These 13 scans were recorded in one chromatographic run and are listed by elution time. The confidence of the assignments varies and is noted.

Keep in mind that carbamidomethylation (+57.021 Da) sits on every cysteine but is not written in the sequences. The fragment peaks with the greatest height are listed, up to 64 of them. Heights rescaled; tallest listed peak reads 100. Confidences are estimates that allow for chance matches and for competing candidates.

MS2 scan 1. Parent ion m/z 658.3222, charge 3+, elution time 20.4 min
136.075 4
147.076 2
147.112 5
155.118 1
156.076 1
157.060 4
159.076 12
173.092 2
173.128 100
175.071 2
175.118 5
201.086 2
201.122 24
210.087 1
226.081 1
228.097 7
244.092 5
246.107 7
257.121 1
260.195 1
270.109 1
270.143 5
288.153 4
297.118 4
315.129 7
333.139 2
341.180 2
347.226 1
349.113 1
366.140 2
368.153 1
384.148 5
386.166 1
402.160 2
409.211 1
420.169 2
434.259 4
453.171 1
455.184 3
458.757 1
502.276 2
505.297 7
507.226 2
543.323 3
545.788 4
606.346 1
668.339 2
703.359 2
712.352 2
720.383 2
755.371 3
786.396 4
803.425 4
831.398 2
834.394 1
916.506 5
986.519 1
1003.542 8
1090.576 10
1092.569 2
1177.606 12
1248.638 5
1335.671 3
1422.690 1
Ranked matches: no peptide assigned
Measured neutral mass: 1971.945 Da

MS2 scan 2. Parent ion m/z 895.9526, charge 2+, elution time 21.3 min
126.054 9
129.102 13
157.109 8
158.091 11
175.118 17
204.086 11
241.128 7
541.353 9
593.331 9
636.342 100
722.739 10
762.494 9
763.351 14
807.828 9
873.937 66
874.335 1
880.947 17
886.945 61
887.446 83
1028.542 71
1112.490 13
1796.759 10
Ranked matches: not identified
Measured neutral mass: 1789.891 Da

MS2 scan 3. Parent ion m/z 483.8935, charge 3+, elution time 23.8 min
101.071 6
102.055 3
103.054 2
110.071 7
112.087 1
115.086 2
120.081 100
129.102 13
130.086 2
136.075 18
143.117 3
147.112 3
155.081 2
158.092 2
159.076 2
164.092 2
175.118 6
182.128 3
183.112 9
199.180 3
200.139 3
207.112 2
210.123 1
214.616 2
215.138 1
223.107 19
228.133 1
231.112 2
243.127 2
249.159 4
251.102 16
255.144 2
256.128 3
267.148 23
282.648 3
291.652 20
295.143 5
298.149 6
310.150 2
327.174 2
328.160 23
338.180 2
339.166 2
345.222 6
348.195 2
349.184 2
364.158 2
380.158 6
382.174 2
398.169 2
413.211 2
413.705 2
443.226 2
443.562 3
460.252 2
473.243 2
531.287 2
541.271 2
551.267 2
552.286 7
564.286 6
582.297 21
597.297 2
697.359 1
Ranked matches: unidentified
Measured neutral mass: 1448.659 Da

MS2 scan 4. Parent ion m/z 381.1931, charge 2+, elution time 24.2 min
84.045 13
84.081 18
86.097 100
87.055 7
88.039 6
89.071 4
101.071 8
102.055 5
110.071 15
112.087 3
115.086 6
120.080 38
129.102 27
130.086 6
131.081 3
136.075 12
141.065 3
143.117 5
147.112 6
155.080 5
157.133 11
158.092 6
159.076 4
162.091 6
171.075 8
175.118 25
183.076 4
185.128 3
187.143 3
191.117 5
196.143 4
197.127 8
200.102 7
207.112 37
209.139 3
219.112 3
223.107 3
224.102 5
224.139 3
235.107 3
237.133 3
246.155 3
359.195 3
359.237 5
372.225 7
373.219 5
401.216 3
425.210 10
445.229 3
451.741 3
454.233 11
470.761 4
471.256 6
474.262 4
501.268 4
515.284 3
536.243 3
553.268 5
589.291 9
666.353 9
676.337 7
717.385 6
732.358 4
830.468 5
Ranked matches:
1) TADVEAR | 60%
2) anything else | 40%
Measured neutral mass: 760.372 Da
Interpreted peaks: immonium E-H2O 84.045, immonium D 88.039, immonium E 102.055, immonium R-NH3 112.087, b2-H2O 155.080, y1-NH3 158.092, y1 175.118, y2 246.155, y4 474.262, y5 589.291

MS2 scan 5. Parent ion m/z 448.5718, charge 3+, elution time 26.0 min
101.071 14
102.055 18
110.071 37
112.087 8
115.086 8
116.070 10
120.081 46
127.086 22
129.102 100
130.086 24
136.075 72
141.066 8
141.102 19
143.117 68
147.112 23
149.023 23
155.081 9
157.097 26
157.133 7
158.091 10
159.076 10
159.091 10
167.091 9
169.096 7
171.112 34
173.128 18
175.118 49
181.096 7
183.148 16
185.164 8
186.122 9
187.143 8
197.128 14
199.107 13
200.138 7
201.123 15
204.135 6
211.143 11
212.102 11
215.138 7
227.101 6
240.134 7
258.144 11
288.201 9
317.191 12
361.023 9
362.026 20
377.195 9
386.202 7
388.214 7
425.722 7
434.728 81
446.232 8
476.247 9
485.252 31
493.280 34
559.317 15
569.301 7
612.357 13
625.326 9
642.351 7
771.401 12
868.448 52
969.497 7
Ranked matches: not identified
Measured neutral mass: 1342.694 Da

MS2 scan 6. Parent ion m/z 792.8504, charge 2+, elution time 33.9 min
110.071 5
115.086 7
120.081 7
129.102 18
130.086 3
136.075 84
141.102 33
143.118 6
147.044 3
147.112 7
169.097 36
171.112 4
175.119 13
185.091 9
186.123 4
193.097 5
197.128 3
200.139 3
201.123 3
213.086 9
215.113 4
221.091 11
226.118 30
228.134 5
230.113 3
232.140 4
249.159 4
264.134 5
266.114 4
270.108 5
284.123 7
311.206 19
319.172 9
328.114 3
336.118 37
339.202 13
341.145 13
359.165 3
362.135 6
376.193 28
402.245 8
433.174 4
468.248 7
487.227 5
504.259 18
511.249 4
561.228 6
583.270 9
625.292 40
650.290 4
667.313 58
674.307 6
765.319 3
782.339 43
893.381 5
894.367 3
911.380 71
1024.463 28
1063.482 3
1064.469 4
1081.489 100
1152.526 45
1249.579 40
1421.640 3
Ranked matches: unknown
Measured neutral mass: 1583.686 Da

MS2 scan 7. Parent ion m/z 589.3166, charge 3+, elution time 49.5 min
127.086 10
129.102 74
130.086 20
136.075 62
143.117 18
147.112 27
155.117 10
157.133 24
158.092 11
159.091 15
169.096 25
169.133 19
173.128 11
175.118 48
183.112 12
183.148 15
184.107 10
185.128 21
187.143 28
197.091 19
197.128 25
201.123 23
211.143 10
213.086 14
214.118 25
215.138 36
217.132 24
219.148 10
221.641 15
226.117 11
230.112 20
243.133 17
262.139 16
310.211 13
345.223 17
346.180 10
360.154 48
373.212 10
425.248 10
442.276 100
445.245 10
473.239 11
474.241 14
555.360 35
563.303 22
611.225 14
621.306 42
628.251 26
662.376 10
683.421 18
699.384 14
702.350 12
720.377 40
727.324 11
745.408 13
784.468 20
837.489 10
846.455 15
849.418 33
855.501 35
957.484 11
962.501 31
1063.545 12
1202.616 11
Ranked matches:
1) LAPDTENAVATQIPLGR | 90%
PTMs: none; Cleavages seen: 8 of 16; Source protein: 2,4-dienoyl-CoA reductase [(3E)-enoyl-CoA-producing] (PTTT1_LOCUS52646, A0A8J9X8L1); Residues: 216-232; Measured neutral mass: 1764.928 Da
Interpreted peaks: a2 157.133, y1-NH3 158.092, y1 175.118, b2 185.128, y4^2+ 221.641, y3 345.223, y4-NH3 425.248, y4 442.276, y5 555.360, internal PDTENA 628.251, y6 683.421, y7 784.468, y8-H2O 837.489, y8 855.501

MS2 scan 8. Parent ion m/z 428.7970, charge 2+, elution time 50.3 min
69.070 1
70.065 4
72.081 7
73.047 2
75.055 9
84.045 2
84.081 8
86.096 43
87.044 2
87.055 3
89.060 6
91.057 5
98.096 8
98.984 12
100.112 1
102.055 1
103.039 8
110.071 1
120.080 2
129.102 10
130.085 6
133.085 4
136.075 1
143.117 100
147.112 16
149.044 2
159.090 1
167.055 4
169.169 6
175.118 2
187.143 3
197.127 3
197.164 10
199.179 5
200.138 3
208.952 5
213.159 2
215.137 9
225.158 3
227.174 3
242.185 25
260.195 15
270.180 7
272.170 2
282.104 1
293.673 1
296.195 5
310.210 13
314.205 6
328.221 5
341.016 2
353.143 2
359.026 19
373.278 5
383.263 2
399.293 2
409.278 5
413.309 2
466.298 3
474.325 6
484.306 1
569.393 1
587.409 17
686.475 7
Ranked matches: no confident match
Measured neutral mass: 855.579 Da

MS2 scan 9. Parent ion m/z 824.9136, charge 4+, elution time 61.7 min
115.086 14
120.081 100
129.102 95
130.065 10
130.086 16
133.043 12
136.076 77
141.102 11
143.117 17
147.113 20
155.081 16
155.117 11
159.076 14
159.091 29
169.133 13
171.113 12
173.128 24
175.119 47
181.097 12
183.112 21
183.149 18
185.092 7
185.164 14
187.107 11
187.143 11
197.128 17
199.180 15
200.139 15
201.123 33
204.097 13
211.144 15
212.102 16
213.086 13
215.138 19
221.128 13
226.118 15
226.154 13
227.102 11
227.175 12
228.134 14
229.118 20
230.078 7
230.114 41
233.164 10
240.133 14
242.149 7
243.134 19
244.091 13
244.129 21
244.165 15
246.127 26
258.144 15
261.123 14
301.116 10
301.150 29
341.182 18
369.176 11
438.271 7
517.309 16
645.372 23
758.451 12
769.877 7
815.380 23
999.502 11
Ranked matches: unknown
Measured neutral mass: 3295.625 Da

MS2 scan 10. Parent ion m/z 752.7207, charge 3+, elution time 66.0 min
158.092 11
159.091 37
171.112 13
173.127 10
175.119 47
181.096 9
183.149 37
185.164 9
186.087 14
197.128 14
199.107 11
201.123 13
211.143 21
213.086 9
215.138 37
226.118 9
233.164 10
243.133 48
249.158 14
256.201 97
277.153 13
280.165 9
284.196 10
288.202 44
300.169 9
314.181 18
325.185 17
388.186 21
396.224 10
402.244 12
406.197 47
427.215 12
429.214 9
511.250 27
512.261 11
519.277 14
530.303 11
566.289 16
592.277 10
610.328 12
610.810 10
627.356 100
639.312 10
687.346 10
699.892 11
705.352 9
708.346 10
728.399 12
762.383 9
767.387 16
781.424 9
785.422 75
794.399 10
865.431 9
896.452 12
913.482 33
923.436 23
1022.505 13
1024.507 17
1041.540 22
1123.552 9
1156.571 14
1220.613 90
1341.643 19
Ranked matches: none found
Measured neutral mass: 2255.140 Da

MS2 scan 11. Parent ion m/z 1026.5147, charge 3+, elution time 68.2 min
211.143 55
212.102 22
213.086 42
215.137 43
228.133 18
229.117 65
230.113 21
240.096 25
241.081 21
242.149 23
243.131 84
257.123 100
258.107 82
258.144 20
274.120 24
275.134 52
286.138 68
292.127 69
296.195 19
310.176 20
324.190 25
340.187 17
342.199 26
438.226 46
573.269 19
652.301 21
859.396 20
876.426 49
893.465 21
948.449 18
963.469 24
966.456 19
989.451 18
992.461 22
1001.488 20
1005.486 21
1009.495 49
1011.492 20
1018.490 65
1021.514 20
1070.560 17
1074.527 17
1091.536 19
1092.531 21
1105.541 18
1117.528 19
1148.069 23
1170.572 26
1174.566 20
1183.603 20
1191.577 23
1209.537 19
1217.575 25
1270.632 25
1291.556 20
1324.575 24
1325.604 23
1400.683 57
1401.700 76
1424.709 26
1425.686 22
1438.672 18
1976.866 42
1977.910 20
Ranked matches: unassigned
Measured neutral mass: 3076.522 Da

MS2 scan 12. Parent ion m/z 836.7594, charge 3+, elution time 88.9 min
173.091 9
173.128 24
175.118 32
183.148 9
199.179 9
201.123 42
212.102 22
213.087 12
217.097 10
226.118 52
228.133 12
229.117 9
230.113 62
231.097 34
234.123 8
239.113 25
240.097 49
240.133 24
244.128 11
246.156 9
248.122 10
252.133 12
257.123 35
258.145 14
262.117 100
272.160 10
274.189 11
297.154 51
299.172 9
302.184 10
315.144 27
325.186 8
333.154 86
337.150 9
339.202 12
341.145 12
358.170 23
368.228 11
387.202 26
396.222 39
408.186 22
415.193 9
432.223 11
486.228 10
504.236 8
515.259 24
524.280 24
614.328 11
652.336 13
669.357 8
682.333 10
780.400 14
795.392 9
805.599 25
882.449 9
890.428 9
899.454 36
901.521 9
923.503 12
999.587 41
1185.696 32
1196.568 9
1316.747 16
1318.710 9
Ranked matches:
1) FNAVYSLWQSLATQPQAVQQQT | 90%
PTMs: none; Cleavages seen: 8 of 21; Source protein: Protein translocase subunit SecA (secA, B7FNY2); Residues: 914-935; Measured neutral mass: 2507.256 Da
Interpreted peaks: y2-H2O 230.113, y2-NH3 231.097, a2 234.123, y2 248.122, b2 262.117, internal SLA 272.160, internal PQA 297.154, internal QAV 299.172, b3-H2O 315.144, b3 333.154, y3-H2O 358.170, internal SLW 387.202, internal PQAV 396.222, b4-NH3 415.193, b4 432.223, y4-H2O 486.228, y4 504.236, internal SLWQ 515.259, internal PQAVQ 524.280, internal PQAVQQ 652.336, b7 795.392, y8 899.454, b10 1196.568

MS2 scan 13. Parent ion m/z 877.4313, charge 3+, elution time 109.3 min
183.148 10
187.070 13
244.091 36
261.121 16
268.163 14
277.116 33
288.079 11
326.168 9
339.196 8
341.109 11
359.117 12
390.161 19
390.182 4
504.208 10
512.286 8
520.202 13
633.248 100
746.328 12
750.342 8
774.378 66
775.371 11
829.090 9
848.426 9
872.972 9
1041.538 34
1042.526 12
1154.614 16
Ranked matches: unassigned
Measured neutral mass: 2629.272 Da

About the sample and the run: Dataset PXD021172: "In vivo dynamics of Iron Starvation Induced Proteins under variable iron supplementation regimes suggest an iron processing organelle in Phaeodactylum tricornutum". The sample was prepared from Phaeodactylum tricornutum. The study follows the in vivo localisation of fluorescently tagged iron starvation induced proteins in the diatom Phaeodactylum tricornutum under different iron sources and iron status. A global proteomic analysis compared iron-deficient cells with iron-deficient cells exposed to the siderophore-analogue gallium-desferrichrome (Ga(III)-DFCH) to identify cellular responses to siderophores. Protein cleavage by trypsin. Analysis was carried out on Q Exactive Plus.